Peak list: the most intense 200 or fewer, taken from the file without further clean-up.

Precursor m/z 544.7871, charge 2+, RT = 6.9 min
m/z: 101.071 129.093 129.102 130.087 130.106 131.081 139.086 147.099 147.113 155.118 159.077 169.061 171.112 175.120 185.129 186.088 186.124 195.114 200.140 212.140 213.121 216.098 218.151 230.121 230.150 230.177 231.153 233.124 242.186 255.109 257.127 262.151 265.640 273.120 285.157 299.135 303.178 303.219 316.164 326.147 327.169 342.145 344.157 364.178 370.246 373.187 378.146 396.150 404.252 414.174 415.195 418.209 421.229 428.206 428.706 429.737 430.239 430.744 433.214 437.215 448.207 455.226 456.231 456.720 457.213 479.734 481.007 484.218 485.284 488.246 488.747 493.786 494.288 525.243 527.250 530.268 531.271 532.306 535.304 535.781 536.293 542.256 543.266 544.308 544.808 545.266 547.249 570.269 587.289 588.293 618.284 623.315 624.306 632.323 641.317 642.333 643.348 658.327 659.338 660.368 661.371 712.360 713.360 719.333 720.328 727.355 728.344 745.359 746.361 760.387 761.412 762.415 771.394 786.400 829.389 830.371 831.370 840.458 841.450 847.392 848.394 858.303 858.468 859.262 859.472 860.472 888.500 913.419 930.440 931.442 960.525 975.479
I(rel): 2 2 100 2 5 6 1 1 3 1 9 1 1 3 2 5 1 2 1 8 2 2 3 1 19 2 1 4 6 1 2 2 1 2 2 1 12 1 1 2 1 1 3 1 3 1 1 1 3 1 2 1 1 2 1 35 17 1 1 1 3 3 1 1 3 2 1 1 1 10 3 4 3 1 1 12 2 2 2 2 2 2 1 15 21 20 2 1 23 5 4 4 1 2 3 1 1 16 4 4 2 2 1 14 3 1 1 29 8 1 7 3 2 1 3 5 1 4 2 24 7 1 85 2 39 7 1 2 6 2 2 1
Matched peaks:
847.392 y7
719.333 y6
303.178 y2
488.246 y8++
848.394 y7 isotope
242.186 b2
830.371 y7-NH3
618.284 y5
488.747 y8++ isotope
829.389 y7-H2O
370.246 b3
175.120 y1
415.195 y7-H2O++
547.249 y4
101.071 imm(Q)
535.781 precursor-H2O++
479.734 y8-NH3++
786.400 b7
418.209 y3
831.370 y7-NH3 isotope
975.479 y8
Assignment: IKQTAEDQR
Est. probability: 0.99
Precursor mass error: -2.3 ppm
Explained intensity: 14%
Backbone bonds with an ion: 8 of 8
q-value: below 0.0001
From protein: Uncharacterized protein (Amuc_0126, B2ULS6)
Neutral mass: 1087.560 Da
Order not shown by the fragments: none
Probably mixed in: TKPTQQSVAK (2+), giving y1 147.113, y2 218.151, b2 230.150, y4 404.252, y5 532.306, y6 660.368, y7 761.412, y8 858.468

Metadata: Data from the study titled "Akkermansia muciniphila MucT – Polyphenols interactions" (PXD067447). The sample comes from Akkermansia muciniphila ATCC BAA-835. Sample details: strain: MucT (ATCC BAA-835); material: cells; medium: basal medium; treatment: vehicle control; time: 21 h. The proteins underwent trypsin digestion. Instrument used: Orbitrap Exploris 480. Fragmentation used: HCD.